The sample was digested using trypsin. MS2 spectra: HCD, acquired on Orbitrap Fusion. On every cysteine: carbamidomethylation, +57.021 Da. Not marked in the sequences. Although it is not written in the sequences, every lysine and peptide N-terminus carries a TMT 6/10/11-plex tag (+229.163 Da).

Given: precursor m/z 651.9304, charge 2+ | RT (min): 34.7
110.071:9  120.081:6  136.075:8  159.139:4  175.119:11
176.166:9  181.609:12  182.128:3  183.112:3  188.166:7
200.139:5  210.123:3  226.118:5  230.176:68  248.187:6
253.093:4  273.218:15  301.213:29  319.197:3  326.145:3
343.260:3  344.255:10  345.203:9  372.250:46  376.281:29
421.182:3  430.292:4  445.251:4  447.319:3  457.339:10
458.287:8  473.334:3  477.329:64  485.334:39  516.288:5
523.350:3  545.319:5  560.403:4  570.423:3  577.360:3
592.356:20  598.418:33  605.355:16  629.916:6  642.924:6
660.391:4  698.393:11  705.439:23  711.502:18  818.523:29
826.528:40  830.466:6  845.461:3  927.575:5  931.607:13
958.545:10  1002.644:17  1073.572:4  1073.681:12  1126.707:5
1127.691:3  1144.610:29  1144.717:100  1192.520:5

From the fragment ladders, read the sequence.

Precursor neutral mass is 1301.846 Da (m/z 651.9304, charge state 2+).

Start at 19.018 (water plus a proton) and follow the y series from the C-terminus:
y1 376.281: +357.263 = K(+229.16)
y2 477.329: +101.048 = T
y3 592.356: +115.027 = D
y4 705.439: +113.083 = L/I
y5 818.523: +113.084 = L/I
y6 931.607: +113.084 = L/I
y7 1002.644: +71.037 = A
From the final y ion to the whole peptide (MH+): 300.21 = A with the terminal +229.16

b-ion series, N-terminus onward, starting at 1.007 (a proton):
b1 301.213: +300.206 = A with the terminal +229.16
b2 372.250: +71.037 = A
b3 485.334: +113.084 = L/I
b4 598.418: +113.084 = L/I
b5 711.502: +113.084 = L/I
b6 826.528: +115.026 = D
b7 927.575: +101.047 = T
Between the last b ion and the whole peptide (MH+ - H2O): 357.27 = K(+229.16)

Sequence matched: AAILLDTK (theoretical mass 1301.832 Da). Note that the steps do not separate L from I.

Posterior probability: 99%
Fragment assignments: a1 = 273.218 | b1 = 301.213 | a2 = 344.255 | b2 = 372.250 | y1 = 376.281 | a3 = 457.339 | y2 = 477.329 | b3 = 485.334 | a4 = 570.423 | y3 = 592.356 | b4 = 598.418 | precursor-H2O++ = 642.924 | y4 = 705.439 | b5 = 711.502 | y5 = 818.523 | b6 = 826.528 | b7 = 927.575 | y6 = 931.607 | y7 = 1002.644